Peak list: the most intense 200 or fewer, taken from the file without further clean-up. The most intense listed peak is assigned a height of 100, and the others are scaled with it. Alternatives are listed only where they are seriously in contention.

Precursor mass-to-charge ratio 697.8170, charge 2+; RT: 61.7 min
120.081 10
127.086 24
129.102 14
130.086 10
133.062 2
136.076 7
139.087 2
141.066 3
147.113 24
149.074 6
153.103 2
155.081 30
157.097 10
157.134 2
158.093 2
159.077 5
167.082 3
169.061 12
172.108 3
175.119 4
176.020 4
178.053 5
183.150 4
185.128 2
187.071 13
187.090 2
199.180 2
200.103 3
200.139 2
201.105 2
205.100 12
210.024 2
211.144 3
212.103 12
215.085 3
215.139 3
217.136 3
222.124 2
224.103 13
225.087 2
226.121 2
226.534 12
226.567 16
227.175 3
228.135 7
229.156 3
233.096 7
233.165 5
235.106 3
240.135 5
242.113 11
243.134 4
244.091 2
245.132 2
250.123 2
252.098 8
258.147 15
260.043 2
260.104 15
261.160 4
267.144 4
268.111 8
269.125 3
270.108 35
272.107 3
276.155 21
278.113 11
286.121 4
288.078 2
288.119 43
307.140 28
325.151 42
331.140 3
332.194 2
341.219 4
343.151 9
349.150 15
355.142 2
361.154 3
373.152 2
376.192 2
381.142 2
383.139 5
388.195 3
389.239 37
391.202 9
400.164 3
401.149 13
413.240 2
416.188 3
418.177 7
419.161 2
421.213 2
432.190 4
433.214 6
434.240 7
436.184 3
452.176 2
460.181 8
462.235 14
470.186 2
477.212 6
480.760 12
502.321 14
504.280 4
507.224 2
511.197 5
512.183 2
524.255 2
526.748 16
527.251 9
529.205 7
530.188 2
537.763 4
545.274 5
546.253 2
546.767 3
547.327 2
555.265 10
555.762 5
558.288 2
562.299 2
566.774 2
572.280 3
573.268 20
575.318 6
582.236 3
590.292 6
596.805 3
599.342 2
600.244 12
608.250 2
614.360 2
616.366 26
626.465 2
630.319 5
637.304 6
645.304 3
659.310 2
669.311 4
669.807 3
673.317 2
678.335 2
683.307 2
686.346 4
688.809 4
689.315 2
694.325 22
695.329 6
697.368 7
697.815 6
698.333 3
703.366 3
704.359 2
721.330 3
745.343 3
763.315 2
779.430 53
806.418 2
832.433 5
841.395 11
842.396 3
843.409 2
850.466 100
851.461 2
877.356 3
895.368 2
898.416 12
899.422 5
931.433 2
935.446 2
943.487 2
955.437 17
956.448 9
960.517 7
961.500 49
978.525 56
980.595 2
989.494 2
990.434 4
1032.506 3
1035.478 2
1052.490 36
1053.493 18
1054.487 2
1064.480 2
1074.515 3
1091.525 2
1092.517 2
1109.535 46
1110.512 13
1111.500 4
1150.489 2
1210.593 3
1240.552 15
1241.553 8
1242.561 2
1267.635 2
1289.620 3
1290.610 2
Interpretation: GPMGPGGFGGFGGSGR [99%]
Cleavages seen: 12 of 15
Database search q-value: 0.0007
Protein's organism: Fervidobacterium changbaicum
Peaks accounted for:
120.081 → Imm-F
127.086 → a2
155.081 → b2
158.093 → y1-NH3
175.119 → y1
268.111 → b3-H2O
286.121 → b3
376.192 → y4
416.188 → y5-NH3
433.214 → y5
526.748 → y12 2+
527.251 → y12 2+ isotope
546.253 → y13-H2O 2+
555.265 → y13 2+
555.762 → y13 2+ isotope
637.304 → y7
669.311 → y15 2+
669.807 → y15 2+ isotope
688.809 → precursor-H2O 2+
689.315 → precursor-H2O 2+ isotope
694.325 → y8
695.329 → y8 isotope
697.815 → precursor 2+
841.395 → y9
842.396 → y9 isotope
898.416 → y10
899.422 → y10 isotope
955.437 → y11
956.448 → y11 isotope
1052.490 → y12
1053.493 → y12 isotope
1054.487 → y12 2nd isotope
1240.552 → y14
1241.553 → y14 isotope
1242.561 → y14 2nd isotope

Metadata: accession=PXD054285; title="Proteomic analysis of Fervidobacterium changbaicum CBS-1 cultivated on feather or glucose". Organism: Fervidobacterium changbaicum. Digested with trypsin. The instrument in this experiment was Orbitrap Exploris 480.